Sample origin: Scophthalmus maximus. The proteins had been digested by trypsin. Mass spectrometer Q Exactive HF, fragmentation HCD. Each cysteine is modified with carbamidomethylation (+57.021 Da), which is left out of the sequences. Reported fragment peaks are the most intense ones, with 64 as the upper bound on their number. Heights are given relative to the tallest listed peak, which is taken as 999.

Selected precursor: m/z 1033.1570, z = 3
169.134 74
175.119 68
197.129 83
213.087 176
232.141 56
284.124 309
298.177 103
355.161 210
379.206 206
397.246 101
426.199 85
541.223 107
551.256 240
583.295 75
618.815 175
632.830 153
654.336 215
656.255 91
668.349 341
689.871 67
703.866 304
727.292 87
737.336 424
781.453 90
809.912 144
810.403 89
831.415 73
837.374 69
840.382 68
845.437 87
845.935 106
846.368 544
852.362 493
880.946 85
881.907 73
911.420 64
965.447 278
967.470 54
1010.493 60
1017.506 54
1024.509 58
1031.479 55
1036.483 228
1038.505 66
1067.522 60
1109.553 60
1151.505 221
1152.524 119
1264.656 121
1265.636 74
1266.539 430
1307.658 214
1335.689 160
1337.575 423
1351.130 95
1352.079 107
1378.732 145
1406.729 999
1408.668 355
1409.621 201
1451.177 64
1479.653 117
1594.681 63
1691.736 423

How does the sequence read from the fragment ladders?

Since the precursor at m/z 1033.1570 has charge 3+, its neutral mass is 3096.449 Da.

Reading from the C-terminal end, the y series starts at water plus a proton (19.018):
y1 175.119: +156.101 = R
y2 232.141: +57.022 = G
y3 379.206: +147.065 = F
y5 551.256: +172.050 = possibly D + G (order not shown)
y6 737.336: +186.080 = W
y7 852.362: +115.026 = D
y8 965.447: +113.085 = L/I
y9 1036.483: +71.036 = A
y10 1151.505: +115.022 = D
y11 1266.539: +115.034 = D
y12 1337.575: +71.036 = A
y14 1479.653: +142.078 = a gap consistent with A + A
y15 1594.681: +115.028 = D
y16 1691.736: +97.055 = P
From the last y ion to the whole peptide (MH+): 1405.72 = a gap that this step does not resolve

b fragments, read from the N-terminus, starting with one proton (1.007):
b2 197.129: +196.122 = possibly P + V (order not shown)
b3 298.177: +101.048 = T
b4 397.246: +99.069 = V
b ion 781.453: +384.207 = a gap that this step does not resolve
b ion 1264.656: +483.203 = a gap that this step does not resolve
b ion 1335.689: +71.033 = A
b ion 1406.729: +71.040 = A

These steps get as far as [196.122]TV[384.207][483.203]AAPD[142.078]ADDALDW[172.050]FGR, leaving the gaps open. I and L are not distinguished.

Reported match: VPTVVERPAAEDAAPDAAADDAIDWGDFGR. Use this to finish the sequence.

VP weighs 196.121, for the gap of 196.122.
VER weighs 384.212, for the gap of 384.207.
PAAED weighs 483.197, for the gap of 483.203.
AA weighs 142.074, for the gap of 142.078.
GD weighs 172.048, for the gap of 172.050.
Calculated mass 3096.442 Da; observed 3096.449 Da.

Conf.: near certain
Assignments: 169.13 (a2); 175.12 (y1); 197.13 (b2); 213.09 (internal-PD); 232.14 (y2); 284.12 (internal-APD); 298.18 (b3); 355.16 (internal-DAAP); 379.21 (y3); 397.25 (b4); 426.20 (internal-PDAAA); 541.22 (internal-PDAAAD); 551.26 (y5); 632.83 (b12^2); 668.35 (b13^2); 703.87 (b14^2); 737.34 (y6); 781.45 (b7); 809.91 (b16^2); 837.37 (y16-H2O^2); 845.44 (b17^2); 845.94 (b17^2 13C); 846.37 (y16^2); 852.36 (y7); 880.95 (b18^2); 965.45 (y8); 1031.48 (b21^2); 1036.48 (y9); 1151.51 (y10); 1264.66 (b12); 1266.54 (y11); 1335.69 (b13); 1337.58 (y12); 1378.73 (a14); 1406.73 (b14); 1451.18 (y28^2); 1479.65 (y14); 1594.68 (y15); 1691.74 (y16)